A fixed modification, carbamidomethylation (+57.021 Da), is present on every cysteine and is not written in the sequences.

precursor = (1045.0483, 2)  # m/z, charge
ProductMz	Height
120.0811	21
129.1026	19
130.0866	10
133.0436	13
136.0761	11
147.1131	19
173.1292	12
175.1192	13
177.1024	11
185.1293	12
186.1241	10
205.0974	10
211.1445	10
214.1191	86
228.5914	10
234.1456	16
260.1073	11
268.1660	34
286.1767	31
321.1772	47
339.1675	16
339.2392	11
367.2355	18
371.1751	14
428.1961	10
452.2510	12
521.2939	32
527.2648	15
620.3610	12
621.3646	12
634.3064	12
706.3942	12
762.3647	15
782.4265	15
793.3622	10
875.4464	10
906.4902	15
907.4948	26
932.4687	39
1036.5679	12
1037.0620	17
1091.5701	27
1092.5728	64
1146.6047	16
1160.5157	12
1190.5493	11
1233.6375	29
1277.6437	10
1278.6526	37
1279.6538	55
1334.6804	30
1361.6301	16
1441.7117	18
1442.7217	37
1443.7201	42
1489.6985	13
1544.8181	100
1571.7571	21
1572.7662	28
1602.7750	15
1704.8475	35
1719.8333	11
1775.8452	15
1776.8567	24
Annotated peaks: 1544.8181 is y(15), 932.4687 is y(9), 1704.8475 is y(16), 268.1660 is b(3)-H2O, 286.1767 is b(3), 1334.6804 is y(13), 1233.6375 is y(12), 147.1131 is y(1), 129.1026 is y(1)-H2O, 367.2355 is b(4)-H2O, 1146.6047 is y(11), 527.2648 is b(5)-H2O, 762.3647 is y(7), 371.1751 is int(CPL), 133.0436 is Imm-C(cam), 634.3064 is y(6), 185.1293 is b(2), 875.4464 is y(8), 130.0866 is y(1)-NH3
Candidate peptides:
#1 LATVCPLTSTLGLQTAEDAK - 99%
Modified residues: only the fixed ones; Monoisotopic mass: 2088.0773 Da; Precursor error: +2.3 ppm; Cleavages seen: 12 of 19; Organism: Homo sapiens; Stretches of unproven order: L1-A2, P6-L7, T10-L11, T15-A19

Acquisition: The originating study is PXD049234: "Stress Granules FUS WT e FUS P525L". Biological source: Homo sapiens. Conditions of this sample: material: stress granule immunoprecipitate; genotype: FUS wild type; treatment: anti-GFP pull-down (GFP-G3BP1); stress: sodium arsenite 0.5 mM. Protease: trypsin. These are HCD spectra acquired on Orbitrap Exploris 480.